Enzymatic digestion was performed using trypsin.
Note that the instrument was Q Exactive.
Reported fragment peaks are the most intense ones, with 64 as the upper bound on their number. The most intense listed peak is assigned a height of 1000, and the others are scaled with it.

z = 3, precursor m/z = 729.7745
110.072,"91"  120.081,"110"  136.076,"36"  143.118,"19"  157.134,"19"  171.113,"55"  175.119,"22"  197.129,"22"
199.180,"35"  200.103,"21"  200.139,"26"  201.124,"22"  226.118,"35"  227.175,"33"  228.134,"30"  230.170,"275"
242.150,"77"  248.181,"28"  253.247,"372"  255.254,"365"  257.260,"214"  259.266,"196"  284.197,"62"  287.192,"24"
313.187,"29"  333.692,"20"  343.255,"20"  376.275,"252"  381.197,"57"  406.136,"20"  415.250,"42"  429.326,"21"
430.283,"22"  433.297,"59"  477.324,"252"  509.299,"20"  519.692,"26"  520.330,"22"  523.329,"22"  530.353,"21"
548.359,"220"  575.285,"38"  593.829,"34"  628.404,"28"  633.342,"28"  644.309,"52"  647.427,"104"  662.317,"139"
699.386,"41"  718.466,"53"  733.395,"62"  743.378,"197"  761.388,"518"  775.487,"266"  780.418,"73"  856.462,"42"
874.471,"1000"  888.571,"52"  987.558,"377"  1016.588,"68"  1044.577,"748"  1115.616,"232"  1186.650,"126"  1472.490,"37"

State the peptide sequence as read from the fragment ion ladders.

A neutral mass of 2186.302 Da follows from the precursor at m/z 729.7745 with charge 3+.

y ladder as read from the C-terminus, with water plus a proton (19.018) as the base:
y1 376.275: +357.257 = K(+229.16)
y2 477.324: +101.049 = T
y3 548.359: +71.035 = A
y4 647.427: +99.068 = V
y5 718.466: +71.039 = A
y6 775.487: +57.021 = G
y7 888.571: +113.084 = L/I
Step from the final y ion to the whole peptide (MH+): 1298.74 = a gap, left open

Beginning at a proton (1.007), read the b ions from the N-terminus:
b? 575.285: +574.278 = a gap, left open
b? 662.317: +87.032 = S
b? 761.388: +99.071 = V
b? 874.471: +113.083 = L/I
b? 987.558: +113.087 = L/I
b? 1044.577: +57.019 = G
b? 1115.616: +71.039 = A
b? 1186.650: +71.034 = A

Across the two ladders, b 1186.650 to the complement of y 888.571: 113.10 = L/I

The steps fix [574.278 Da]SVLLGAALLGAVATK[TMT6plex], where a mass stands for residues that they leave open. L stands for leucine or isoleucine, which have the same mass.

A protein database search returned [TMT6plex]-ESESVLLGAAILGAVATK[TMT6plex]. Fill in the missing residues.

[TMT6plex]-ESE accounts for the 574.278 gap (calc. 574.280).
Its calculated mass is 2186.293 Da, and the precursor gives 2186.302.

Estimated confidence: almost certain, 99%
Matched peaks: y(1) at 376.275, y(2) at 477.324, y(3) at 548.359, y(4) at 647.427, y(5) at 718.466, y(6) at 775.487, y(7) at 888.571, b(3) at 575.285, b(4) at 662.317, b(5) at 761.388, b(6) at 874.471, b(7) at 987.558, b(8) at 1044.577, b(9) at 1115.616, b(10) at 1186.650, y(3)-H2O at 530.353, b(4)-H2O at 644.309, b(5)-H2O at 743.378, b(6)-H2O at 856.462, a(5) at 733.395, a(8) at 1016.588, int LG-CO at 143.118, int LG at 171.113, int LL-CO at 199.180, int GAA at 200.103, int LL at 227.175, int GAV at 228.134, int LGA at 242.150, int LLG at 284.197, int LGAA at 313.187, cleaved tag at 230.170